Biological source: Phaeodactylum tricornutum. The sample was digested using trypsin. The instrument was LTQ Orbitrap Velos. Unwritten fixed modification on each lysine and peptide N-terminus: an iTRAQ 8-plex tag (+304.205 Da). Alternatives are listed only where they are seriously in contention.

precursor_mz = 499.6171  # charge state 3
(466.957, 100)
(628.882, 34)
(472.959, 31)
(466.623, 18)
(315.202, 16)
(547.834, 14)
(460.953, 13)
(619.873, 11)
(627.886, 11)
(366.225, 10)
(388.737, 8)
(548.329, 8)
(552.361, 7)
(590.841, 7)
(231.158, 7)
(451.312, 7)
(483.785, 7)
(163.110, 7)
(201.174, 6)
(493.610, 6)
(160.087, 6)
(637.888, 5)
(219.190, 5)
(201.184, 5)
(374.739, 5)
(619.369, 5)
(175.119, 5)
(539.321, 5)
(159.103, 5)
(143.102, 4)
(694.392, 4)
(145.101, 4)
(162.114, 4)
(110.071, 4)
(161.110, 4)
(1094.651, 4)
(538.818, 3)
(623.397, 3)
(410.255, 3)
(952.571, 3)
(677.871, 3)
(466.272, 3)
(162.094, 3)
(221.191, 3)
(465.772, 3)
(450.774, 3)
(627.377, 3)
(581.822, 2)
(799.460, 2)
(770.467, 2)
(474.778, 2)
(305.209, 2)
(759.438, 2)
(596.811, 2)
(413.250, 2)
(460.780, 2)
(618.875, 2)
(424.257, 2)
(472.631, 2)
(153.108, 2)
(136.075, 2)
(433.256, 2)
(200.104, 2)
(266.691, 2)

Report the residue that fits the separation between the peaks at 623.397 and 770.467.
The gap comes to 147.070. The residue that fits is phenylalanine (F), residue mass 147.068.

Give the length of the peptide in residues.
7 amino acid residues.

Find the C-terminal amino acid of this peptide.
Lysine, i.e. K.

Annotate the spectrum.
y1 at 451.312, y2 at 552.361, y3 at 623.397, y4 at 770.467, b1++ at 231.158, b3-H3PO4++ at 315.202, b4-H3PO4++ at 388.737, b5-H3PO4++ at 424.257, b6-H3PO4++ at 474.778, parent-H3PO4+++ at 466.957, parent-H2O+++ at 493.610, intact tag at 305.209

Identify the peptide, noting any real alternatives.
1) RVS[Phospho]FATK [firm, 99%]

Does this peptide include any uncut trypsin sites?
Count: 1. Location: after R1.

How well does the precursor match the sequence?
With a calculated m/z of 499.6197, the error comes to -5.2 ppm.

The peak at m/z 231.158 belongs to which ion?
Ion b1++ is the peak at m/z 231.158: the first residue (R), charge 2+.

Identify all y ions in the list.
y1, y2, y3 and y4.